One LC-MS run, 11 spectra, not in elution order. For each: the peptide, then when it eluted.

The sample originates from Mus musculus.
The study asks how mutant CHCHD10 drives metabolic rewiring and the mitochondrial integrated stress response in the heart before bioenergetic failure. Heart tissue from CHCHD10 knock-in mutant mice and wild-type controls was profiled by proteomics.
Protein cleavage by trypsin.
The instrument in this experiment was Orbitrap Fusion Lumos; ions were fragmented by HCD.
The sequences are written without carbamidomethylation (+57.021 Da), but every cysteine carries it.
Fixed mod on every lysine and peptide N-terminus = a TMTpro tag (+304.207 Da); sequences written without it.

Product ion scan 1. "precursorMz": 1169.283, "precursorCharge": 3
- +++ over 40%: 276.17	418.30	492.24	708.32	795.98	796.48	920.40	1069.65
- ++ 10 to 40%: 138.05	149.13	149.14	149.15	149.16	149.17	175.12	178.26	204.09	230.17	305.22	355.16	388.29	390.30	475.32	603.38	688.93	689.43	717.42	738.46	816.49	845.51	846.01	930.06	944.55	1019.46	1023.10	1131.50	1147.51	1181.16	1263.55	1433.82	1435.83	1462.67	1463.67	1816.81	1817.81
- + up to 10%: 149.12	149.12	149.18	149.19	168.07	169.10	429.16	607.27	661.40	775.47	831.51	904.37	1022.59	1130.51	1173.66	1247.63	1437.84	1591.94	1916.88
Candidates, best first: {"LGQGGVQKVDVPAADLSDQVPDTDSETR": 0.99}
Peak identities: internal PA (169.10) | y1 (175.12) | y2 (276.17) | intact tag (305.22) | internal PAAD (355.16) | a1 (390.30) | b1 (418.30) | internal PDTD (429.16) | b2 (475.32) | y4 (492.24) | b3 (603.38) | y5 (607.27) | b8²⁺ (688.93) | y6 (708.32) | b5 (717.42) | b9²⁺ (738.46) | internal QKVD (775.47) | b10²⁺ (795.98) | b10²⁺+i (796.48) | b6 (816.49) | b11²⁺ (845.51) | b11²⁺+i (846.01) | y8 (920.40) | b7 (944.55) | y9 (1019.46) | b15²⁺ (1022.59) | y10-NH3 (1130.51) | y10 (1147.51) | y13 (1462.67) | y13+i (1463.67) | y17 (1816.81) | y17+i (1817.81)
Recorded at 61.8 min

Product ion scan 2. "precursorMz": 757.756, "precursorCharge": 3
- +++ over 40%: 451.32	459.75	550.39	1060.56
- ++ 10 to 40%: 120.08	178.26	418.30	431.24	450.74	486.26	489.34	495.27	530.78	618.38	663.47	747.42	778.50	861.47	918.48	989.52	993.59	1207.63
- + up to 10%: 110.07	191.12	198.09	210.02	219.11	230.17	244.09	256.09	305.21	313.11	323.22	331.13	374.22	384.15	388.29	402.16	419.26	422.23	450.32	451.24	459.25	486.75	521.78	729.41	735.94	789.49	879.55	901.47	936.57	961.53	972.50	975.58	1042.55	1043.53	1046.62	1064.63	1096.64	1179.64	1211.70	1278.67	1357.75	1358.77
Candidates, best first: {"IAEENGAAFAGGTDLVK": 0.99}
Peak identities: F immonium (120.08) | internal AF-CO (191.12) | internal AF (219.11) | internal EN (244.09) | intact tag (305.21) | internal GGTD (331.13) | b1 (418.30) | y1 (451.32) | b2 (489.34) | y2 (550.39) | b3 (618.38) | y3 (663.47) | b4-H2O (729.41) | b4 (747.42) | y4 (778.50) | b5 (861.47) | y5 (879.55) | b6-NH3 (901.47) | b6 (918.48) | y6 (936.57) | a7 (961.53) | b7-NH3 (972.50) | y7-H2O (975.58) | b7 (989.52) | y7 (993.59) | b8-H2O (1042.55) | b8-NH3 (1043.53) | y8-H2O (1046.62) | b8 (1060.56) | y8 (1064.63) | a9 (1179.64) | b9 (1207.63) | y9 (1211.70) | b10 (1278.67)
Recorded at 66.6 min

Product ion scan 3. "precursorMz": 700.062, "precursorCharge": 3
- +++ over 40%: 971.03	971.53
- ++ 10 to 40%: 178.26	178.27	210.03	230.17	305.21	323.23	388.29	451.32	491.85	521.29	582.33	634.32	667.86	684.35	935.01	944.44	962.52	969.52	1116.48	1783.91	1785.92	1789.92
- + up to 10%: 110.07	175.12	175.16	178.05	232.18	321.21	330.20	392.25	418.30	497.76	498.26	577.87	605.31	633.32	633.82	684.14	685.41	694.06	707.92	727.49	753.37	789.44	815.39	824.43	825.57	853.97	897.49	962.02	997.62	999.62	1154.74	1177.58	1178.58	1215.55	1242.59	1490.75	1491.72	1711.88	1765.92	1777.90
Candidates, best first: {"SEYMEGDVKK": 0.99}
Peak identities: intact tag (305.21) | b1 (392.25) | y1 (451.32) | y3²⁺ (491.85) | b2 (521.29) | y5²⁺ (577.87) | b3 (684.35) | p-H2O³⁺ (694.06) | y7²⁺ (707.92) | y8²⁺ (789.44) | b4 (815.39) | b9²⁺ (824.43) | y9²⁺ (853.97) | b5 (944.44) | b7 (1116.48) | y5 (1154.74) | b8 (1215.55)
Recorded at 39.1 min

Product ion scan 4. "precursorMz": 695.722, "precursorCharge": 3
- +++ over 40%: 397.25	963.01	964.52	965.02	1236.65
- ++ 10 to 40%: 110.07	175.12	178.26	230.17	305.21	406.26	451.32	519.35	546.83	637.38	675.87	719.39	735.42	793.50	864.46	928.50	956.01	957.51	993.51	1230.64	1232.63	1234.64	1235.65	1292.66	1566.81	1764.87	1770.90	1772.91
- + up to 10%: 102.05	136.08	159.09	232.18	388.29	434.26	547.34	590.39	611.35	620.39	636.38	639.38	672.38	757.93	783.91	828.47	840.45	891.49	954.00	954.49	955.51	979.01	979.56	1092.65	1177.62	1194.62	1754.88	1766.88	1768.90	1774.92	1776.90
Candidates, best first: {"TLTDEELADWKR": 0.99}
Peak identities: E immonium (102.05) | W immonium (159.09) | y1 (175.12) | intact tag (305.21) | y3²⁺ (397.25) | b1 (406.26) | b2 (519.35) | y6²⁺ (546.83) | y2-NH3 (590.39) | y7²⁺ (611.35) | b3 (620.39) | y8²⁺ (675.87) | b4 (735.42) | y10²⁺ (783.91) | y3 (793.50) | y11²⁺ (840.45) | b5 (864.46) | y5 (979.56) | b6 (993.51) | y6 (1092.65) | b8 (1177.62) | b9 (1292.66) | y10 (1566.81)
Apparently also in the isolation window: EEGVPTLWR, 2+, precursor 695.89. Ions: y5 (672.38) | b4 (719.39) | y7 (828.47) | y8 (957.51)
Recorded at 60.7 min

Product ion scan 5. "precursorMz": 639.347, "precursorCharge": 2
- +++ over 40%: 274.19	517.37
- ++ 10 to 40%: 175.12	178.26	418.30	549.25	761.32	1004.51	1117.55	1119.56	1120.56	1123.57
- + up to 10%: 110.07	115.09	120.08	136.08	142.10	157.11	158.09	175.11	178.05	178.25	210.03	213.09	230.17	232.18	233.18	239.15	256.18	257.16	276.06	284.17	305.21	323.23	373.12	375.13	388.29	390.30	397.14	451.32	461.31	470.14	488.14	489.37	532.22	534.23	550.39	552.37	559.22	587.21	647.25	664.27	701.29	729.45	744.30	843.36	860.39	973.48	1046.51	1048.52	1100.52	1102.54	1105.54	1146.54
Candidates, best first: {"LVPDCDVR": 0.99}
Peak identities: y1-H2O (157.11) | y1-NH3 (158.09) | y1 (175.12) | internal PD (213.09) | y2-H2O (256.18) | y2-NH3 (257.16) | y2 (274.19) | internal DC (276.06) | intact tag (305.21) | internal PDC (373.12) | internal CDV (375.13) | a1 (390.30) | b1 (418.30) | internal PDCD (488.14) | a2 (489.37) | b2 (517.37) | y4-NH3 (532.22) | y4 (549.25) | internal PDCDV (587.21) | y5-NH3 (647.25) | y5 (664.27) | b4 (729.45) | y6-NH3 (744.30) | y6 (761.32) | y7-NH3 (843.36) | y7 (860.39) | b6 (1004.51)
Recorded at 38.9 min

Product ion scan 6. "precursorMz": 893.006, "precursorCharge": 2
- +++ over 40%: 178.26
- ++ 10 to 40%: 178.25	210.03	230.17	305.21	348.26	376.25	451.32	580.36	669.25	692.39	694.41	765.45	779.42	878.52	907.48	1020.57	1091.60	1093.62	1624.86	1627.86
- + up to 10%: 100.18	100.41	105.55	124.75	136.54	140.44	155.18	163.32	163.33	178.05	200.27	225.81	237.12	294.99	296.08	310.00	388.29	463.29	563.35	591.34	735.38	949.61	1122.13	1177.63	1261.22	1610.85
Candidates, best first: {"ASQTSQLANEK": 0.99}
Peak identities: intact tag (305.21) | a1 (348.26) | b1 (376.25) | y1 (451.32) | b2 (463.29) | a3 (563.35) | y2 (580.36) | b3 (591.34) | b4 (692.39) | y3 (694.41) | y4 (765.45) | b5 (779.42) | y5 (878.52) | b6 (907.48) | b7 (1020.57) | b8 (1091.60) | y7 (1093.62) | y8-NH3 (1177.63)
Recorded at 28.2 min

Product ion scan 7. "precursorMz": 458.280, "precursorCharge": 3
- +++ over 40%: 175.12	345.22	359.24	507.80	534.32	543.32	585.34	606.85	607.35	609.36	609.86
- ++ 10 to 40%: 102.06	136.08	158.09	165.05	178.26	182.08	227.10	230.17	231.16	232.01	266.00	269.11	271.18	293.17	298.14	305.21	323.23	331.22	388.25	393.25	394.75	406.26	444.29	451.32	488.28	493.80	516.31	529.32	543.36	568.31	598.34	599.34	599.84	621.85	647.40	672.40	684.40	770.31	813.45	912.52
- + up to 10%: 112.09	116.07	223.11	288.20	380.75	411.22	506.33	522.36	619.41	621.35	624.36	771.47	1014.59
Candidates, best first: {"RVEVPEALR": 0.99}
Peak identities: E immonium (102.06) | R-NH3 immonium (112.09) | y1-NH3 (158.09) | y1 (175.12) | internal PE (227.10) | b1²⁺ (231.16) | y2-NH3 (271.18) | y2 (288.20) | y5²⁺ (293.17) | internal PEA (298.14) | intact tag (305.21) | b3²⁺ (345.22) | y3 (359.24) | b4²⁺ (394.75) | internal PEAL (411.22) | y4 (488.28) | b6²⁺ (507.80) | b7²⁺ (543.32) | b2-NH3 (543.36) | y5-NH3 (568.31) | y5 (585.34) | b3-NH3 (672.40) | y6 (684.40) | b4-NH3 (771.47) | y7 (813.45) | y8 (912.52) | b6 (1014.59)
Recorded at 37.6 min

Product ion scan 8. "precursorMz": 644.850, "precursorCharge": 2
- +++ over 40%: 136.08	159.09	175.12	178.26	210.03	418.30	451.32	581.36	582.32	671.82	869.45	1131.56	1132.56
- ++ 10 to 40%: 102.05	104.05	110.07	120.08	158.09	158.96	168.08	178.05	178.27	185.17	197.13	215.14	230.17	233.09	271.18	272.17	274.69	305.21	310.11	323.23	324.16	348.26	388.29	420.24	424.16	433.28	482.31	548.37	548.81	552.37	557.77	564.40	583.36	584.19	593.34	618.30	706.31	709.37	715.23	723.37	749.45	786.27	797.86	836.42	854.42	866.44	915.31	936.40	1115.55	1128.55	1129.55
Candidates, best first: {"DFEASFIR": 0.98}
Peak identities: E immonium (102.05) | F immonium (120.08) | y1-NH3 (158.09) | y1 (175.12) | y2-NH3 (271.18) | intact tag (305.21) | b1 (420.24) | y5 (593.34) | b5-H2O (836.42) | b5 (854.42) | y7 (869.45)
Recorded at 61.4 min

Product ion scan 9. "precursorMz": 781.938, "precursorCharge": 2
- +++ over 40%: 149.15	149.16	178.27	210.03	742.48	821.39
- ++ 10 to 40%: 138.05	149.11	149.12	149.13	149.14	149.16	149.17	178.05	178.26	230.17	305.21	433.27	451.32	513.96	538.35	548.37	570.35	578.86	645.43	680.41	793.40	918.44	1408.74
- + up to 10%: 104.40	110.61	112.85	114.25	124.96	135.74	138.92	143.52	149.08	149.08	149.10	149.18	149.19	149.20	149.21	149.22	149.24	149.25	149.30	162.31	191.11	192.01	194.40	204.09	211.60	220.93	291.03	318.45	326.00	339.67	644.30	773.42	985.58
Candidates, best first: {"QCNNPPPK": 0.98}
Peak identities: intact tag (305.21) | b1 (433.27) | y1 (451.32) | y2 (548.37) | y3 (645.43) | y4 (742.48) | p-NH3²⁺ (773.42) | a4 (793.40) | b4 (821.39) | b5 (918.44)
Recorded at 16.6 min

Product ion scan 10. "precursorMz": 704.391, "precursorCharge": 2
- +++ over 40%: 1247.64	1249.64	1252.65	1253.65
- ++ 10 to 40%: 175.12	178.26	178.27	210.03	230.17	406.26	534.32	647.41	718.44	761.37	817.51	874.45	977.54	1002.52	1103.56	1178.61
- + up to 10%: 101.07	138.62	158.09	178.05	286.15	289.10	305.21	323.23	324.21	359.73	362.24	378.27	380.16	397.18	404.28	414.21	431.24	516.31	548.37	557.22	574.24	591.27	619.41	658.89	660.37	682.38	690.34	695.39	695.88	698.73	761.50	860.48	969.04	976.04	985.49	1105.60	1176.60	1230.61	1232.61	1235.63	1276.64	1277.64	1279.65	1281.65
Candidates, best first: {"TQLAVCQQR": 0.99}
Peak identities: Q immonium (101.07) | y1-NH3 (158.09) | y1 (175.12) | y2-NH3 (286.15) | intact tag (305.21) | a1 (378.27) | b1 (406.26) | y3-NH3 (414.21) | y3 (431.24) | b2-H2O (516.31) | b2 (534.32) | y4-NH3 (574.24) | y4 (591.27) | a3 (619.41) | b3 (647.41) | y5 (690.34) | p-H2O²⁺ (695.39) | p-NH3²⁺ (695.88) | b4 (718.44) | y6 (761.37) | b5 (817.51) | y7 (874.45) | b6 (977.54) | y8-NH3 (985.49) | y8 (1002.52) | b7 (1105.60)
Recorded at 24.0 min

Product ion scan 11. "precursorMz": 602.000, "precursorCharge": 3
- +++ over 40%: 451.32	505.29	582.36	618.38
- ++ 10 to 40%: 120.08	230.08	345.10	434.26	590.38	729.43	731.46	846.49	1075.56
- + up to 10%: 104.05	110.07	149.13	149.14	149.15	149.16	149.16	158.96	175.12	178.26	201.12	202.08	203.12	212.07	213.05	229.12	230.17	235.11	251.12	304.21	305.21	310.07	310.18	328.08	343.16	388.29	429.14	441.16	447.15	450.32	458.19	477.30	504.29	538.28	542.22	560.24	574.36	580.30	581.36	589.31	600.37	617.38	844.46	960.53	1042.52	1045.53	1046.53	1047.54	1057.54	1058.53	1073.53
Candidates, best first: {"EAILDNDFMK": 0.99}
Peak identities: M immonium (104.05) | F immonium (120.08) | internal LD-CO (201.12) | internal DN-CO (202.08) | internal LD (229.12) | internal DN (230.08) | intact tag (305.21) | internal LDN (343.16) | internal DND (345.10) | b1 (434.26) | y1 (451.32) | internal LDND (458.19) | a2 (477.30) | b2 (505.29) | y2 (582.36) | a3 (590.38) | b3-H2O (600.37) | b3 (618.38) | y3 (729.43) | b4 (731.46) | y4 (844.46) | b5 (846.49) | b6 (960.53) | b7-H2O (1057.54) | b7-NH3 (1058.53) | y6 (1073.53) | b7 (1075.56)
Recorded at 73.0 min